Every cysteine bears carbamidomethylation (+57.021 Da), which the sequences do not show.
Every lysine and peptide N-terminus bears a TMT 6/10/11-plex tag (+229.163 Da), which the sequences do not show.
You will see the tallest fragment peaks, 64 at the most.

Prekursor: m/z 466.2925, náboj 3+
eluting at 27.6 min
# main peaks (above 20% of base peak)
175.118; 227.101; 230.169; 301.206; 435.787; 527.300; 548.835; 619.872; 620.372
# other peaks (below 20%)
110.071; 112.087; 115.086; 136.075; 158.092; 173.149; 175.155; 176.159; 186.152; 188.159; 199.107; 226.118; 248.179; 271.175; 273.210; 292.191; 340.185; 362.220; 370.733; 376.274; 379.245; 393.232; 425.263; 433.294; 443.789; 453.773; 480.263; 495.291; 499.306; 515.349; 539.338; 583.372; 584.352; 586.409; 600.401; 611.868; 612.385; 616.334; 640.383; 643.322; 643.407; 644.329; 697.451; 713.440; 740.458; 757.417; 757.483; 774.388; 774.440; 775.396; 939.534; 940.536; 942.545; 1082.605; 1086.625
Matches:
#1 APELPQKR (0.95)
Modifications: only the fixed ones; Molecular formula: C57[13C]8H111N15[15N]2O16; Mass error: -3.4 ppm; Backbone bonds with an ion: 4 of 7; Observed mass: 1395.856 Da; Residues whose order the peaks leave open: P2-E3, P5-K7
Labelled peaks: 230.17: intact tag; 527.30: b3; 548.84: y7^2; 435.79: y5^2; 175.12: y1; 301.21: b1; 227.10: int. PE; 740.46: y4-NH3; 640.38: b4; 273.21: a1; 499.31: a3; 379.25: y4^2; 370.73: y4-NH3^2; 757.48: y4; 158.09: y1-NH3; 226.12: int. PQ; 199.11: int. PE-CO; 612.39: a4; 583.37: int. PQK; 340.19: int. PEL; 643.41: y3-NH3; 515.35: y2-NH3; 112.09: R-NH3 immonium

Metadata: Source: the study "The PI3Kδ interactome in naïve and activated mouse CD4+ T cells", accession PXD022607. Organism of origin: Mus musculus. Recorded for this sample: material: CD4+ T cell blasts; extract: streptavidin affinity purification; mixed: p110δ-AviTag vs control pull-down, unstimulated vs TCR-stimulated. Digestion of the proteins employed trypsin. Mass spectrometer: Q Exactive Plus. Fragmentation method: HCD.